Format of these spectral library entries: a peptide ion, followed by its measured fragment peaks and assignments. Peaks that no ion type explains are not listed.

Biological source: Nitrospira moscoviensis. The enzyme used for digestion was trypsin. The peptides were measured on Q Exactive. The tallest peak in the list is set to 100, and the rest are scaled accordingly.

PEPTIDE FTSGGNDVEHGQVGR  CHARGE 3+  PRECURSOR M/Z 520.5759
110.071 Th, 23 = immonium H
120.080 Th, 100 = immonium F
145.059 Th, 7 = int SG
175.118 Th, 14 = y1
221.127 Th, 42 = a2
231.111 Th, 13 = b2-H2O
232.139 Th, 14 = y2
249.122 Th, 12 = b2
327.175 Th, 13 = y6^2
331.207 Th, 8 = y3
344.120 Th, 7 = int GGND
516.287 Th, 32 = y5
612.786 Th, 7 = y12^2
613.290 Th, 8 = y12^2 isotope
653.344 Th, 38 = y6
656.300 Th, 13 = y13^2
782.385 Th, 25 = y7
881.452 Th, 8 = y8
Confidence in the match: high

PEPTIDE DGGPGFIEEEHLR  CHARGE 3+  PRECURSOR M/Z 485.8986
102.055 Th, 58 = immonium E
112.087 Th, 31 = immonium R-NH3
120.080 Th, 89 = immonium F
145.060 Th, 39 = a2
173.055 Th, 93 = b2
175.119 Th, 97 = y1
230.077 Th, 24 = b3
288.201 Th, 40 = y2
302.148 Th, 45 = int PGF
409.541 Th, 30 = y10^3
425.260 Th, 50 = y3
554.299 Th, 33 = y4
565.280 Th, 42 = y9^2
683.337 Th, 53 = y5
812.387 Th, 100 = y6
925.457 Th, 44 = y7
Confidence in the match: high

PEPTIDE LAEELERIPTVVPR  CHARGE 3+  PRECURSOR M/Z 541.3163
157.134 Th, 100 = a2
171.113 Th, 15 = int PT-CO
175.120 Th, 53 = y1
185.129 Th, 66 = b2
199.108 Th, 34 = int PT
201.087 Th, 15 = int AE
255.146 Th, 41 = y2-NH3
259.093 Th, 12 = int EE
272.172 Th, 28 = y2
469.302 Th, 20 = y8^2
470.313 Th, 16 = y4
533.825 Th, 16 = y9^2
590.372 Th, 37 = y10^2
654.887 Th, 37 = y11^2
668.411 Th, 66 = y6
710.406 Th, 13 = y12-H2O^2
710.900 Th, 15 = y12-NH3^2
719.408 Th, 76 = y12^2
754.927 Th, 52 = y13^2
755.430 Th, 55 = y13^2 isotope
841.442 Th, 13 = b7
Confidence in the match: high

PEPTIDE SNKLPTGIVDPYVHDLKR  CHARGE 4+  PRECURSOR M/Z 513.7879
175.120 Th, 89 = y1
334.697 Th, 18 = y5^2
339.240 Th, 44 = int KLP
376.154 Th, 21 = int DPY
384.230 Th, 18 = y6^2
416.298 Th, 57 = y3
425.253 Th, 22 = b4-H2O
443.267 Th, 31 = b4
531.329 Th, 46 = y4
668.385 Th, 100 = y5
698.386 Th, 21 = b7
767.455 Th, 55 = y6
930.513 Th, 32 = y7
1027.568 Th, 54 = y8
Confidence in the match: high

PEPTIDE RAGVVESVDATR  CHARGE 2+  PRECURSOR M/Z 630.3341
112.086 Th, 13 = immonium R-NH3
157.107 Th, 15 = y1-H2O
158.091 Th, 13 = y1-NH3
173.091 Th, 4 = int AT
175.118 Th, 54 = y1
211.118 Th, 5 = b2-NH3
259.138 Th, 14 = y2-NH3
268.139 Th, 5 = b3-NH3
302.134 Th, 4 = int SVD
330.175 Th, 6 = y3-NH3
347.202 Th, 100 = y3
483.302 Th, 5 = b5
612.343 Th, 16 = b6
621.330 Th, 9 = parent-H2O^2
621.823 Th, 79 = parent-NH3^2
648.327 Th, 13 = y6
699.374 Th, 7 = b7
770.446 Th, 6 = a8
777.366 Th, 6 = y7
798.444 Th, 6 = b8
876.438 Th, 8 = y8
896.444 Th, 13 = b9-NH3
913.467 Th, 67 = b9
984.501 Th, 9 = b10
1032.525 Th, 7 = y10
1057.562 Th, 5 = a11
1085.549 Th, 6 = b11
1103.562 Th, 17 = y11
Confidence in the match: high